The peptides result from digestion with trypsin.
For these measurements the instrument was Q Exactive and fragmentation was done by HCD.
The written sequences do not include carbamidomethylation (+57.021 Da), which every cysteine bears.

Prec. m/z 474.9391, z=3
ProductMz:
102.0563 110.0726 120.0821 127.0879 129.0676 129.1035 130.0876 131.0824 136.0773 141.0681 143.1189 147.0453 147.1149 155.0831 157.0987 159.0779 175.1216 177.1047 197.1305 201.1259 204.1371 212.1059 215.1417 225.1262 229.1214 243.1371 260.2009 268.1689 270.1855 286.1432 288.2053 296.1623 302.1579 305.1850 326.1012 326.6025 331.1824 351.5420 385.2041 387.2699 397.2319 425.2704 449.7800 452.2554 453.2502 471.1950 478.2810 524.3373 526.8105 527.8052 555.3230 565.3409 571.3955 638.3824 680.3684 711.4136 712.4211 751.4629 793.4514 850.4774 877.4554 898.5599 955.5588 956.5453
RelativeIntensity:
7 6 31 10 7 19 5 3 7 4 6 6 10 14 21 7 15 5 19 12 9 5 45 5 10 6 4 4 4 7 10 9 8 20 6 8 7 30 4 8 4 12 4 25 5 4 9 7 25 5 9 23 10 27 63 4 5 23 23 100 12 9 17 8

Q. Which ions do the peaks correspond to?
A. y_1 +R = 175.1216, y_2 +L = 288.2053, y_3 +H = 425.2704, y_4 +V = 524.3373, y_5 +N = 638.3824, y_6 +I = 751.4629, y_8 +GF = 955.5588, y_8 2+ = 478.2810, y_9 2+ +P = 526.8105, y_10 2+ +G = 555.3230, b_2 +EI = 243.1371, b_2-H2O = 225.1262, b_3-H2O = 296.1623, a_1 = 102.0563, a_2 = 215.1417, int(GPG) = 212.1059, immonium H = 110.0726, immonium F = 120.0821

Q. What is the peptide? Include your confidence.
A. EIAGPGFINVHLR, 99%